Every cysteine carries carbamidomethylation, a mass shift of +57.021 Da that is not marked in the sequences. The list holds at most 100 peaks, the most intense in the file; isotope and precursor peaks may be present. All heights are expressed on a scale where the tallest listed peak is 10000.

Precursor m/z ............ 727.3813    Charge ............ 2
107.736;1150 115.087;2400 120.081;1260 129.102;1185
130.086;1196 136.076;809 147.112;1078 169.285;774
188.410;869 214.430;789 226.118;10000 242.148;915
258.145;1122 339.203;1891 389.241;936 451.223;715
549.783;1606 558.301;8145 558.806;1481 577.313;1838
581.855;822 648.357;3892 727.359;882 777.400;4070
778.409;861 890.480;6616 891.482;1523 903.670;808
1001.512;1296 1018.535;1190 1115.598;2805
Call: [Gln->pyro-Glu]-QNLPQLEASTIEK
Chance of being right: 99%
PTMs: cyclisation to pyroglutamate on the N-terminus; Molecular formula: C63H104N16O23; Mass error: +1.4 ppm; Share of listed intensity explained: 83%; Bonds covered: 8 of 12; Species: Aspergillus brasiliensis; Neutral mass: 1452.748 Da; Order taken from the database: Q1-L3, S9-T10, I11-E12
Annotated peaks: 129.10 y1-H2O, 130.09 y1-NH3, 147.11 y1, 226.12 int(PQ), 242.15 int(QL), 258.15 y2-H2O, 339.20 int(LPQ), 389.24 y3, 549.78 y10-NH3 2+, 558.30 y10 2+, 558.81 y10 2+ isotope, 577.31 y5, 648.36 y6, 777.40 y7, 778.41 y7 isotope, 890.48 y8, 891.48 y8 isotope, 1001.51 y9-NH3, 1018.54 y9, 1115.60 y10

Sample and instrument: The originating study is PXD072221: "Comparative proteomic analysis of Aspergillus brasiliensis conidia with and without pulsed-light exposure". Source organism: Aspergillus brasiliensis CBS 101740. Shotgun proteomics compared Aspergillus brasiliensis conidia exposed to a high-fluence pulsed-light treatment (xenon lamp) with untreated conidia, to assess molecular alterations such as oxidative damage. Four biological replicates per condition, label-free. Conditions of this sample: strain: CBS 101740; material: conidia; treatment: untreated control; dose: 0 J/cm2. Protein digestion was performed with trypsin. Spectrometer: Q Exactive HF.